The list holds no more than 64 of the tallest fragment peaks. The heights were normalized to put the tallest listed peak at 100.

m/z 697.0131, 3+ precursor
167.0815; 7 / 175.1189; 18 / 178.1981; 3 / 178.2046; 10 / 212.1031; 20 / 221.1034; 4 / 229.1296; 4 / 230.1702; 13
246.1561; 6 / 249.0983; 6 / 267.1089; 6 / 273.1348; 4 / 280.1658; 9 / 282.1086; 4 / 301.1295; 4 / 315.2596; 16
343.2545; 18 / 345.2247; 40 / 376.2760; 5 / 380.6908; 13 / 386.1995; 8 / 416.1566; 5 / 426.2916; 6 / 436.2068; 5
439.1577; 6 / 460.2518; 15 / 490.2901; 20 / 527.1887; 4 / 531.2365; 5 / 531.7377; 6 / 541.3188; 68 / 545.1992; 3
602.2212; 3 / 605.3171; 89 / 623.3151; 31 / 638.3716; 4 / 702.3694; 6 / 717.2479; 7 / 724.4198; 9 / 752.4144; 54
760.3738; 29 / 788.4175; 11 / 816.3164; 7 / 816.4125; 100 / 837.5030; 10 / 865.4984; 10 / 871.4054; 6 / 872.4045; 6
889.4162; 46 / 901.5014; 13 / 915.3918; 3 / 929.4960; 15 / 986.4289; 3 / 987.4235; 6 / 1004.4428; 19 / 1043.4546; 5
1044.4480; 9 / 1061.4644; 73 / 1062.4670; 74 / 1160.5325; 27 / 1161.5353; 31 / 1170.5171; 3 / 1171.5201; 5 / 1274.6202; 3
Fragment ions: 175.1189 (y1 +R) | 246.1561 (y2 +A) | 345.2247 (y3 +V) | 460.2518 (y4 +D) | 623.3151 (y5 +Y) | 760.3738 (y6 +H) | 380.6908 (y6^2+) | 889.4162 (y7 +E) | 1004.4428 (y8 +N(+0.98)) | 1061.4644 (y9 +G) | 531.2365 (y9^2+) | 1160.5325 (y10 +V) | 343.2545 (b1 +(+229.16)-I) | 490.2901 (b2 +M(+15.99)) | 605.3171 (b3 +D) | 702.3694 (b4 +P) | 816.4125 (b5 +N) | 929.4960 (b6 +I) | 229.1296 (y2-17) | 871.4054 (y7-18) | 436.2068 (y7-18^2+) | 986.4289 (y8-18) | 987.4235 (y8-17) | 1043.4546 (y9-18) | 1044.4480 (y9-17) | 426.2916 (b2-64) | 541.3188 (b3-64) | 638.3716 (b4-64) | 752.4144 (b5-64) | 865.4984 (b6-64) | 315.2596 (a1) | 788.4175 (a5) | 901.5014 (a6) | 212.1031 (internal PN) | 249.0983 (internal EH-18) | 267.1089 (internal EH) | 273.1348 (internal HY-28) | 301.1295 (internal HY) | 416.1566 (internal HYD) | 439.1577 (internal GN(+0.98)EH) | 545.1992 (internal N(+0.98)EHY) | 230.1702 (tag ion) | 531.7377 (y9^2+ iso1) | 872.4045 (y7-18 iso1) | 1062.4670 (y9 iso1) | 1161.5353 (y10 iso1)
Ranked matches:
* (+229.16)-IM(+15.99)DPNIVGN(+0.98)EHYDVAR, probability 0.99
Mods: a TMT 6/10/11-plex tag on the N-terminus, oxidation on M2 and deamidation on N9
Molecular formula: C87[13C]4H142N23[15N]O30S
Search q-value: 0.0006
Protein: ATP synthase F(1) complex catalytic subunit beta, mitochondrial (Atp5f1b, P56480)
Location: 407-422
Order not shown by the fragments: none

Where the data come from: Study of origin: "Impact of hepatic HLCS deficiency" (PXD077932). Sample organism: Mus musculus. Sample details: run type: fraction series; material: liver; genotype: Hlcs floxed; time: 24 h fasted; tmt mix: eGFP-injected control and iCre-injected Hlcs liver knockout; fraction: 23. Proteolysis: trypsin. Which instrument and fragmentation? Orbitrap Fusion Lumos and HCD.